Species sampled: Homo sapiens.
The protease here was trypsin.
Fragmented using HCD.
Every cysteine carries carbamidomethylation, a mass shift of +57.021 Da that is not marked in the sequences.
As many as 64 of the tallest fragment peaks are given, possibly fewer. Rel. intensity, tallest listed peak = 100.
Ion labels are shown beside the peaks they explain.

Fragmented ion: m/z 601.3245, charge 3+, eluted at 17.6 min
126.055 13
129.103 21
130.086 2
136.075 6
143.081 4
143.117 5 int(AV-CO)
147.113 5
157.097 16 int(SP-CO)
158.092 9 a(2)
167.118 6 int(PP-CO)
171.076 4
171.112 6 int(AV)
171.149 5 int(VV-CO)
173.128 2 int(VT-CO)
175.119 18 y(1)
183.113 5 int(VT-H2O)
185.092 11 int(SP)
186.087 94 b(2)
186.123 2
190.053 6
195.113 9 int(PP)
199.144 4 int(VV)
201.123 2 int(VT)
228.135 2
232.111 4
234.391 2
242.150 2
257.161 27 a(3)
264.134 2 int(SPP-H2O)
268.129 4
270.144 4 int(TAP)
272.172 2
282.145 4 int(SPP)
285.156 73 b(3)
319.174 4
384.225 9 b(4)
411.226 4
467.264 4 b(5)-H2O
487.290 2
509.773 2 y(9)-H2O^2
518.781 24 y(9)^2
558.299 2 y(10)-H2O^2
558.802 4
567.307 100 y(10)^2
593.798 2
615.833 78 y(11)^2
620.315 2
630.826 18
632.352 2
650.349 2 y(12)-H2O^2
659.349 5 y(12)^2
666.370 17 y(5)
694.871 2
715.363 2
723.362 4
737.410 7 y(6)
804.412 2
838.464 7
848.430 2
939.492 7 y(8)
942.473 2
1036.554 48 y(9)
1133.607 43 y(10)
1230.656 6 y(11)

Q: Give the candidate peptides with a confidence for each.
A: [+43.0058]-AAVVTSPPPTTAPHKER
Est. probability: 0.99
Runners-up: none in contention

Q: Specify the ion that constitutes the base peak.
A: mz=567.307; ion=y(10)^2; description=the last 10 residues (PPTTAPHKER), charge 2+

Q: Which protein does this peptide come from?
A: Alpha-adducin (ADD1, P35611), residues 7 to 23.

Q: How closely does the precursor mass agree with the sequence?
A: Theoretical m/z = 601.3234, thus error = +1.9 ppm.